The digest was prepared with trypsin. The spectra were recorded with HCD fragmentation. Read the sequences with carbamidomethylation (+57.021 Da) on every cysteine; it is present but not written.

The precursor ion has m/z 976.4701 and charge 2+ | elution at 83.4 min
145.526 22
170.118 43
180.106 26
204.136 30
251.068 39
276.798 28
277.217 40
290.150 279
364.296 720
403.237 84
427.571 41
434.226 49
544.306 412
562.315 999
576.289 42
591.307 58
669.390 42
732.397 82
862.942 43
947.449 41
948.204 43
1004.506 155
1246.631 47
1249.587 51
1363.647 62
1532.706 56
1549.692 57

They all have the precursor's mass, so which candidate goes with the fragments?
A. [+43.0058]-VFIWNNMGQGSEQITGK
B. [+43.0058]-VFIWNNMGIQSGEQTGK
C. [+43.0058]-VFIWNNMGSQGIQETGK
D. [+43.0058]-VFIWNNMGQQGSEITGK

The answer is C. The number of matched b and y ions is 7 for A, 7 for B, 9 for C and 7 for D.

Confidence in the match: secure
Peak assignments: 204.136 = y2, 290.150 = b2, 403.237 = b3, 434.226 = y4, 732.397 = y7, 1004.506 = y10, 1249.587 = y12, 1363.647 = y13, 1532.706 = y14-NH3, 1549.692 = y14